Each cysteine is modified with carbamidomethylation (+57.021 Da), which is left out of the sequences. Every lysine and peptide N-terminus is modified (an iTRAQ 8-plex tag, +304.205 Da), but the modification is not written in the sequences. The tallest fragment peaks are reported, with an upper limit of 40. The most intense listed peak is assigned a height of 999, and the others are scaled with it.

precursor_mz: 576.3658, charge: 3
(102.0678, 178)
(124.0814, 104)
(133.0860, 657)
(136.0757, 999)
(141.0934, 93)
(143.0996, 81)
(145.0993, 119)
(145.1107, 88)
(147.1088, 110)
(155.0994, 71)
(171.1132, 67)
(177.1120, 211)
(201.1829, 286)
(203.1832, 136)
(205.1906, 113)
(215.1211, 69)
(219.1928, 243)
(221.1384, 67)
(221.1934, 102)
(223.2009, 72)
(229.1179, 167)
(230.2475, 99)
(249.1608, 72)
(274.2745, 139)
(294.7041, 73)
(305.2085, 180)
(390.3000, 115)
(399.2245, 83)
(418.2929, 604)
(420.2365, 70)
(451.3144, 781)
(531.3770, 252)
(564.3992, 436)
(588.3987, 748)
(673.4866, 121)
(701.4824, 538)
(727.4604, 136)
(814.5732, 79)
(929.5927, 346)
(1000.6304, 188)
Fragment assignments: y1 (451.31); y2 (564.40); y3 (727.46); b1 (418.29); b2 (531.38); b3 (588.40); b4 (701.48); b5 (814.57); b6 (929.59); b7 (1000.63); a1 (390.30); a4 (673.49); LG internal (171.11); LD internal (229.12); GLLD internal (399.22); Imm-Y (136.08); whole tag (305.21)
Match: ILGLLDAYLK
How sure: 99%
PTMs: only the fixed ones
Precursor error: -5.7 ppm
Matched intensity: 64%
Bonds covered: 9 of 9
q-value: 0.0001
Stretches of unproven order: none

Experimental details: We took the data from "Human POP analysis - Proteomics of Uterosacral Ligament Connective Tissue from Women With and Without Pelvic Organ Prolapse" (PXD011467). Taxon: Homo sapiens. Recorded for this sample: material: uterosacral ligament connective tissue. The digestion used trypsin. These spectra were measured on Q Exactive.